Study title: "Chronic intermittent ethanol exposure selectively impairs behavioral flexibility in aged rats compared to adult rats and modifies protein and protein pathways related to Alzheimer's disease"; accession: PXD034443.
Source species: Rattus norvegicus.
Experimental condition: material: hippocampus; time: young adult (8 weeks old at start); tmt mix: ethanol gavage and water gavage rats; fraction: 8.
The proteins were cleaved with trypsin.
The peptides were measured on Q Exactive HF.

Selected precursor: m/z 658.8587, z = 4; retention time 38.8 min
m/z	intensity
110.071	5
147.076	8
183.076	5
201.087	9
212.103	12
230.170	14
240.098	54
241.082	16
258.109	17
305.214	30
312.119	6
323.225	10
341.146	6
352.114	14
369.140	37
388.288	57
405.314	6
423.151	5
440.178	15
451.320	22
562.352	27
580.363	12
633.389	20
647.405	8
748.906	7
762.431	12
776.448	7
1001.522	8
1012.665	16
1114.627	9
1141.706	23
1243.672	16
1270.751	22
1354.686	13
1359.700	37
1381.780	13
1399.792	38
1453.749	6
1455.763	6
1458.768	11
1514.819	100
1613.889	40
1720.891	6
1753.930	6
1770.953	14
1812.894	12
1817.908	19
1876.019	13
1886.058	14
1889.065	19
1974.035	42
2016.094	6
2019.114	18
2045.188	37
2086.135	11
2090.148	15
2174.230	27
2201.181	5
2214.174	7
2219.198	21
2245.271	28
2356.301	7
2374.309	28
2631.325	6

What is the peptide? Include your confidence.
* EQEAEK(+304.21)VDEEEK(+304.21)EK(+304.21) [99%]

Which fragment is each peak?
1514.82 y7+, 240.10 b2-H2O+, 1613.89 y8+, 1399.79 y6+, 369.14 b3-H2O+, 305.21 tag ion, 562.35 y2-H2O+, 1141.71 y4+, 451.32 y1+, 1270.75 y5+, 633.39 int. AEK(+304.21), 258.11 b2+, 1243.67 y13-NH3++, 241.08 b2-NH3+, 1012.67 y3+, 440.18 b4-H2O+, 1381.78 y6-H2O+, 580.36 y2+, 762.43 int. EAEK(+304.21), 201.09 int. EA, 1114.63 y11-H2O++, 1001.52 b6-H2O+, 647.41 int. K(+304.21)VD, 748.91 y7-H2O++, 776.45 int. EK(+304.21)VD, 183.08 int. EA-H2O

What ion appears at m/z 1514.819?
Identity of m/z 1514.819: y7+ - the last 7 residues (DEEEKEK), charge 1+.